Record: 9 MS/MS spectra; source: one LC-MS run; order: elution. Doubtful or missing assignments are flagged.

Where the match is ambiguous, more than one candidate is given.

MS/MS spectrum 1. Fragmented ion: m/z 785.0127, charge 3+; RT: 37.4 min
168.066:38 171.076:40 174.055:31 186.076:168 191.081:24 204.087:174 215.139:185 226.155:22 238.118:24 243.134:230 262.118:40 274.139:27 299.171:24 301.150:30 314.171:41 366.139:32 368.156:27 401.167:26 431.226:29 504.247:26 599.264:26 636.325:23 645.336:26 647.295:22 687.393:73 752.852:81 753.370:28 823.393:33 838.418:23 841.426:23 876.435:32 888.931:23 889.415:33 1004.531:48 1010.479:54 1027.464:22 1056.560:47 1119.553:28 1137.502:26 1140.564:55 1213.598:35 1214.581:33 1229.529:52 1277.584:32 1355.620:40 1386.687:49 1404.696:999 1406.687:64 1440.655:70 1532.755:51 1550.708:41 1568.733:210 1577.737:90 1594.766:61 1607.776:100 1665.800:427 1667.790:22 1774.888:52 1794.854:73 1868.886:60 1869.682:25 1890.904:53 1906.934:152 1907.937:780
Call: none found

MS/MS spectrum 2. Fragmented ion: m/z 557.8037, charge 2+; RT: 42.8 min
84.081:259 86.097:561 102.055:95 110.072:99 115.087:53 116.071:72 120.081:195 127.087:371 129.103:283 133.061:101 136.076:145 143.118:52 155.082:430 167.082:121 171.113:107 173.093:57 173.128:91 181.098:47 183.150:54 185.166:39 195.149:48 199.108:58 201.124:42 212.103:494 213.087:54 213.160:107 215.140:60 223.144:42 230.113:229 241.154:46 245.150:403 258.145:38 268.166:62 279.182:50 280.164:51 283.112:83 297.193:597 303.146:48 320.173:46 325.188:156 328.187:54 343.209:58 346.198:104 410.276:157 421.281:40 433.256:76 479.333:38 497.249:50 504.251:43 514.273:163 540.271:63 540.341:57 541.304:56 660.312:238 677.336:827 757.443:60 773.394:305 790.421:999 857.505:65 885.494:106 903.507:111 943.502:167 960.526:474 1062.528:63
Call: GPGLIYRQPN, 99%
Assignments:
  86.097 Imm-L/I
  127.087 a2
  133.061 y1
  136.076 Imm-Y
  143.118 int GL-CO
  155.082 b2
  171.113 int GL
  212.103 b3
  213.087 y2-NH3
  230.113 y2
  268.166 int PGL
  297.193 a4
  320.173 int YR
  325.188 b4
  433.256 int IYR
  497.249 y4-NH3
  514.273 y4
  660.312 y5-NH3
  677.336 y5
  757.443 b7
  773.394 y6-NH3
  790.421 y6
  857.505 a8
  885.494 b8
  903.507 y7
  943.502 y8-NH3
  960.526 y8

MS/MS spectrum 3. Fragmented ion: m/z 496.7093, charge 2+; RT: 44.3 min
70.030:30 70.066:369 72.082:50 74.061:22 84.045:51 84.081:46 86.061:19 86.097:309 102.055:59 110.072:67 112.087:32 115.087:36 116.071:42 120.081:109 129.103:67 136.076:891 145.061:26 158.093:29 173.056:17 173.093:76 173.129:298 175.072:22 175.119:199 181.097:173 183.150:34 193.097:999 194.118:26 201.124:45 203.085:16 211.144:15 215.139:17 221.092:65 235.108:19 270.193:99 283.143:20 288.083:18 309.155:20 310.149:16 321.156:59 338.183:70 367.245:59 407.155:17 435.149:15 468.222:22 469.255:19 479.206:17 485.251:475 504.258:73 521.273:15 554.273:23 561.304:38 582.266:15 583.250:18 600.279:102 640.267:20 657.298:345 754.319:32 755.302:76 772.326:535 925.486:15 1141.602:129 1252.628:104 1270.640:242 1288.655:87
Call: GYDGDFYR, 99%
Assignments:
  112.087 Imm-R-NH3
  120.081 Imm-F
  136.076 Imm-Y
  145.061 int DG-CO
  158.093 y1-NH3
  173.056 int DG
  175.119 y1
  193.097 a2
  221.092 b2
  288.083 int DGD
  321.156 y2-NH3
  338.183 y2
  435.149 int DGDF
  468.222 y3-NH3
  485.251 y3
  582.266 y4-H2O
  583.250 y4-NH3
  600.279 y4
  640.267 y5-NH3
  657.298 y5
  754.319 y6-H2O
  755.302 y6-NH3
  772.326 y6

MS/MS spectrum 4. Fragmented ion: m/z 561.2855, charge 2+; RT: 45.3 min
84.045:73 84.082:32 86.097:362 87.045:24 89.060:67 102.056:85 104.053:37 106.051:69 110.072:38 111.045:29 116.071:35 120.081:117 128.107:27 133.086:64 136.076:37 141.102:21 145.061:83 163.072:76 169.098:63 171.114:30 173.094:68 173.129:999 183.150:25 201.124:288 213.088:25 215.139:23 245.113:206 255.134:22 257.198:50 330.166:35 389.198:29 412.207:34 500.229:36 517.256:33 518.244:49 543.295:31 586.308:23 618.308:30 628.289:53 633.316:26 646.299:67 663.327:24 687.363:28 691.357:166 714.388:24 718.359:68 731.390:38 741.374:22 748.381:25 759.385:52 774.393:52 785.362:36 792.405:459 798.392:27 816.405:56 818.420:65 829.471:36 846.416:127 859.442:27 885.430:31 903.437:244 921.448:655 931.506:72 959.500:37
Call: SLETMRQLGS, 99%
Assignments:
  84.045 Imm-E-H2O
  86.097 Imm-L/I
  102.056 Imm-E
  104.053 Imm-M
  106.051 y1
  145.061 y2-H2O
  163.072 y2
  171.114 int LG
  173.129 a2
  201.124 b2
  330.166 b3
  389.198 int TMR
  517.256 int TMRQ
  518.244 int ETMR
  543.295 y5-NH3
  691.357 y6
  718.359 b6
  774.393 y7-H2O
  792.405 y7
  818.420 a7
  846.416 b7
  903.437 y8-H2O
  921.448 y8
  931.506 a8
  959.500 b8

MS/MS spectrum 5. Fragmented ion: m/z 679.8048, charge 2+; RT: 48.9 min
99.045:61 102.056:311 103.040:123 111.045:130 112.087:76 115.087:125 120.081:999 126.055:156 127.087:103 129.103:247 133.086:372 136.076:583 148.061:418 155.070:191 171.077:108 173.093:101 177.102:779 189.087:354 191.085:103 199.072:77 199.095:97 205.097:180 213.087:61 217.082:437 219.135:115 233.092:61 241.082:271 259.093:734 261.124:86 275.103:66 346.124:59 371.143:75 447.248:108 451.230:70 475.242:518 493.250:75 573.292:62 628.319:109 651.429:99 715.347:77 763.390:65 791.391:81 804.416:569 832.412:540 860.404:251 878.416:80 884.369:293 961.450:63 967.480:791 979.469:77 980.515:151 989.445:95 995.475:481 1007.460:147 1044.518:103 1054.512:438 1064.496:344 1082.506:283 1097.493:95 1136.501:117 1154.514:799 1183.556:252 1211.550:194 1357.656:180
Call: GFGGRPPYYSEE, 99%
Assignments:
  102.056 Imm-E
  112.087 Imm-R-NH3
  120.081 Imm-F
  136.076 Imm-Y
  148.061 y1
  177.102 a2
  189.087 int SE-CO
  199.072 int SE-H2O
  205.097 b2
  217.082 int SE
  259.093 y2-H2O
  261.124 int PY
  346.124 y3-H2O
  447.248 a5
  475.242 b5
  804.416 a8
  832.412 b8
  884.369 y7
  967.480 a9
  995.475 b9
  1054.512 a10
  1064.496 b10-H2O
  1082.506 b10
  1097.493 y9
  1136.501 y10-H2O
  1154.514 y10
  1183.556 a11
  1211.550 b11

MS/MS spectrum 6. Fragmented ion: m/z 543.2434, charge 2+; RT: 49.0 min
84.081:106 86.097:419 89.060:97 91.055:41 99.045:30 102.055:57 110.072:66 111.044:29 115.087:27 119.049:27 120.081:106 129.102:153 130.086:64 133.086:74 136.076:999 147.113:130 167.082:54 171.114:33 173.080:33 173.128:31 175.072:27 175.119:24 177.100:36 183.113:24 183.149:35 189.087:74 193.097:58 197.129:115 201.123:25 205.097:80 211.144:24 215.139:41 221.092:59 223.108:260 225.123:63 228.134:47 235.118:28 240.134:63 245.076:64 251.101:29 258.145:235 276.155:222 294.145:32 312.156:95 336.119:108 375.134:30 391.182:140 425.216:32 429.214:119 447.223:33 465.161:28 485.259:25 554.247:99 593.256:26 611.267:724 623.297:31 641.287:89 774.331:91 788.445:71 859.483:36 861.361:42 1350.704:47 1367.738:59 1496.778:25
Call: (-17.03)-QLSYGYDEK, 99%
Assignments:
  84.081 Imm-K-NH3
  86.097 Imm-L/I
  102.055 Imm-E
  129.102 y1-H2O
  130.086 y1-NH3
  136.076 Imm-Y
  147.113 y1
  173.128 int LS-CO
  183.113 int LS-H2O
  193.097 int YG-CO
  197.129 a2
  201.123 int LS
  221.092 int YG
  223.108 int SY-CO
  225.123 b2
  245.076 int DE
  251.101 int SY
  258.145 y2-H2O
  276.155 y2
  294.145 b3-H2O
  312.156 b3
  336.119 int GYD
  391.182 y3
  465.161 int GYDE
  554.247 y4
  593.256 y5-H2O
  611.267 y5
  774.331 y6
  861.361 y7

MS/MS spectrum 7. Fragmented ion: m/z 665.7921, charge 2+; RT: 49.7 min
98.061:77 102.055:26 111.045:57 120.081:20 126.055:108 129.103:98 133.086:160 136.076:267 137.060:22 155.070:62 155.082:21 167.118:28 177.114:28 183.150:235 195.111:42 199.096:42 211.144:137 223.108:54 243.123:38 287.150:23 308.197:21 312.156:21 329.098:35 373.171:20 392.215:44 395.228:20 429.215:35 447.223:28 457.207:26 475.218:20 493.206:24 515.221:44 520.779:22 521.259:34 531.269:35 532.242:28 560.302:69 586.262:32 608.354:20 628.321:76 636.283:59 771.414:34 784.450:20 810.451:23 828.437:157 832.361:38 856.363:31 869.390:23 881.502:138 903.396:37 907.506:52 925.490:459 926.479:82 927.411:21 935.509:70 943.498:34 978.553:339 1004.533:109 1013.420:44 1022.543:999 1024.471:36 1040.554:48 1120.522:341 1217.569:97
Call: (-17.03)-QLSYGYDEKSTG, 90%
Assignments:
  102.055 Imm-E
  136.076 Imm-Y
  312.156 b3
  392.215 y4
  447.223 a4
  457.207 b4-H2O
  475.218 b4
  515.221 b5-NH3
  521.259 y5
  532.242 b5
  636.283 y6
  856.363 y8

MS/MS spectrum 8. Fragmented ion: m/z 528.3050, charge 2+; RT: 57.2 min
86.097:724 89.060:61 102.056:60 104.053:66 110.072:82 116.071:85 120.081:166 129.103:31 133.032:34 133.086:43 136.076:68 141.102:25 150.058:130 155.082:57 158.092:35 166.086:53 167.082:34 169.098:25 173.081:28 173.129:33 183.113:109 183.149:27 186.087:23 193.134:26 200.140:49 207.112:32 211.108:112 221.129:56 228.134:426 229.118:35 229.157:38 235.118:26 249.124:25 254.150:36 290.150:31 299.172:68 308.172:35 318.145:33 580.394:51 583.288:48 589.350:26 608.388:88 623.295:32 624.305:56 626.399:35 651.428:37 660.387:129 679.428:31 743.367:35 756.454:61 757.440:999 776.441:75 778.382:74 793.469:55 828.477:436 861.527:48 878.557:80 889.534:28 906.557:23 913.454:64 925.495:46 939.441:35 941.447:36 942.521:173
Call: LNAPARLGIM, 99%
Assignments:
  86.097 Imm-L/I
  104.053 Imm-M
  141.102 int AP-CO
  150.058 y1
  158.092 int NA-CO
  169.098 int AP
  186.087 int NA
  200.140 a2
  211.108 b2-NH3
  228.134 b2
  299.172 b3
  589.350 y5
  608.388 int PARLGI
  660.387 y6
  757.440 y7
  776.441 b8-NH3
  793.469 b8
  828.477 y8
  878.557 a9
  889.534 b9-NH3
  906.557 b9
  925.495 y9-NH3
  942.521 y9

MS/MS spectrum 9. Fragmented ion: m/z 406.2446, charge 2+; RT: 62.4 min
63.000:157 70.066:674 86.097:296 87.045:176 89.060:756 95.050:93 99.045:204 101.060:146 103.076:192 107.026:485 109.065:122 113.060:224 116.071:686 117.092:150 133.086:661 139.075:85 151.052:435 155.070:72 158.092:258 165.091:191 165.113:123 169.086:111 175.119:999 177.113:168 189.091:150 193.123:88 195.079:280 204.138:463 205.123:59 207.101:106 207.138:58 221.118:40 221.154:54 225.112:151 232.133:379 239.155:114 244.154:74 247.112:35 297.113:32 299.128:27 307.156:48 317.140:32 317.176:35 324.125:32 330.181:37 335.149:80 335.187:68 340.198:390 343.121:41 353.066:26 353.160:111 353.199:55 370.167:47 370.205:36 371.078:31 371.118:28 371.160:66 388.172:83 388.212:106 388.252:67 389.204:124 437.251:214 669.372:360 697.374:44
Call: unassigned

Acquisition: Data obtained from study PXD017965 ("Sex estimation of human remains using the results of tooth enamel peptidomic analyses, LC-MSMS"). Taxonomy: Homo sapiens. The study tests whether LC-MS/MS peptidomics of tooth enamel can estimate the sex of human remains by detecting X- and Y-chromosome amelogenin peptides. Teeth from 23 individuals of different archaeological age, preservation state and tooth generation (deciduous and permanent) were acid-etched and analysed. Two teeth were etched three times in succession; the others were etched once. Sample details: material: tooth enamel (archaeological remains). Protease: none. MS/MS acquired on Q Exactive.